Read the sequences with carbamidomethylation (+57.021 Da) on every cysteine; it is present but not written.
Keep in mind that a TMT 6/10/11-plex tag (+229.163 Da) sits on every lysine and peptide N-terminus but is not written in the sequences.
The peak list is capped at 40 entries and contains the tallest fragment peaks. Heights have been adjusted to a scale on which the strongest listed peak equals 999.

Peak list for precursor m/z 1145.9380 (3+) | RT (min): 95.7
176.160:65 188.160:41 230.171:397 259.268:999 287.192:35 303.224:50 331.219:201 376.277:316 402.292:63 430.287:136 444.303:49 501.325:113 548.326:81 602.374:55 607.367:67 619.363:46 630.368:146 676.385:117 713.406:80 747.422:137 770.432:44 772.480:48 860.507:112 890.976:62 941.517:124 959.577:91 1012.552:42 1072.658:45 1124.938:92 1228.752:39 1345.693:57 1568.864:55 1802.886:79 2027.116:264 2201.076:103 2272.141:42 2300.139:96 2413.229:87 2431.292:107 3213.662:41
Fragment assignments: intact tag = 230.171 | a1 = 303.224 | b1 = 331.219 | y1 = 376.277 | a2 = 402.292 | b2 = 430.287 | b3 = 501.325 | y3 = 548.326 | a4 = 602.374 | y4 = 619.363 | b4 = 630.368 | y5 = 676.385 | b5-CH4SO = 713.406 | y6 = 747.422 | y7 = 860.507 | b7-CH4SO = 941.517 | y8 = 959.577 | b8-CH4SO = 1012.552 | y9 = 1072.658 | y11 = 1228.752 | b11-CH4SO = 1345.693 | b15-CH4SO = 1802.886 | y18 = 2027.116 | b19-CH4SO = 2201.076 | b20-CH4SO = 2300.139 | b21-CH4SO = 2413.229 | y22 = 2431.292
Peptide: TVAEM[Oxidation]IDAFADARDDQNVGVIVLAGAGDK (confidence 99%)
Modifications: oxidation on M5
Mass error: +4.8 ppm
Explained intensity: 66%
Cleavages seen: 15 of 28
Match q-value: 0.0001
Protein: 1,4-dihydroxy-2-naphthoyl-CoA synthase (menB, P23966)
Protein's organism: Bacillus subtilis
Observed mass: 3434.792 Da
Order taken from the database: M5-D7, A8-D11, A12-V18, G19-V20, G27-D28

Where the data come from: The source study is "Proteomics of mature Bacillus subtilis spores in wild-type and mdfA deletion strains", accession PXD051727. The specimen is from Bacillus subtilis PY79. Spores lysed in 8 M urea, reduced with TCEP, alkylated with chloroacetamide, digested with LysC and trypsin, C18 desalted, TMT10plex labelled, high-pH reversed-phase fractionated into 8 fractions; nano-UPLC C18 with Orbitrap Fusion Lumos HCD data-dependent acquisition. The sample: strain: PY79; material: mature spores; extract: high pH reversed-phase peptide fraction; fraction: 3. The proteins were cleaved with trypsin.